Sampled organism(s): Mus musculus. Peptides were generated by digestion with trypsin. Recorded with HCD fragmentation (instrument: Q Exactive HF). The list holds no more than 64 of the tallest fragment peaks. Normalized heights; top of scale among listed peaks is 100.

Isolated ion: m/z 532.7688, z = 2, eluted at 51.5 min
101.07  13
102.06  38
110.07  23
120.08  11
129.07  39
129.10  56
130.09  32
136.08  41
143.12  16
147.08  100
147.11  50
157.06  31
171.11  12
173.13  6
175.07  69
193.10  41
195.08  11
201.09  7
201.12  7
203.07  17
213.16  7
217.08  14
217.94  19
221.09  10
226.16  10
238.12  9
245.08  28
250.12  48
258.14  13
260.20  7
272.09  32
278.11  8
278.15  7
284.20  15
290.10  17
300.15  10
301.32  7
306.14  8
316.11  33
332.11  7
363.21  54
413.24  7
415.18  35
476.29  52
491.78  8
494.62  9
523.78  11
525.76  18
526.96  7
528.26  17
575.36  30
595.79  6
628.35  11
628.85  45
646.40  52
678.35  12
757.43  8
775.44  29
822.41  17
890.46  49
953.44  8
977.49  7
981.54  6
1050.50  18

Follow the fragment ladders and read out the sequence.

The precursor, m/z 532.7688 with charge state 2+, has neutral mass 1063.523 Da.

Reading from the C-terminal end, the y series starts at water plus a proton (19.018):
y1 147.11: +128.09 = K
y2 250.12: +103.01 = C
y3 363.21: +113.09 = L/I
y4 476.29: +113.08 = L/I
y5 575.36: +99.07 = V
y6 646.40: +71.04 = A
y7 775.44: +129.04 = E
y8 890.46: +115.02 = D
y9 977.49: +87.03 = S
MH+ exceeds the last y ion by 87.04, corresponding to S

b ladder as read from the N-terminus, with a proton (1.007) as the base:
b2 175.07: +174.06 = a gap consistent with A + C, or S + S
b3 290.10: +115.03 = D

Calculated mass 1063.522 Da; matched peptide SSDEAVILCK. These steps cannot tell L from I.

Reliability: firm
Fragment annotation:
Imm-E	102.06
y1-H2O	129.10
y1-NH3	130.09
internal AV-CO	143.12
a2	147.08
y1	147.11
b2-H2O	157.06
internal AV	171.11
b2	175.07
internal EA	201.09
internal SD	203.07
internal VI	213.16
internal DE-CO	217.08
internal DE	245.08
y2	250.12
b3-H2O	272.09
internal AVI	284.20
b3	290.10
internal EAV	300.15
internal DEA	316.11
internal SDE	332.11
y3	363.21
internal EAVI	413.24
internal DEAV	415.18
y4	476.29
y5	575.36
y6	646.40
y7-H2O	757.43
y7	775.44
y8	890.46
y9	977.49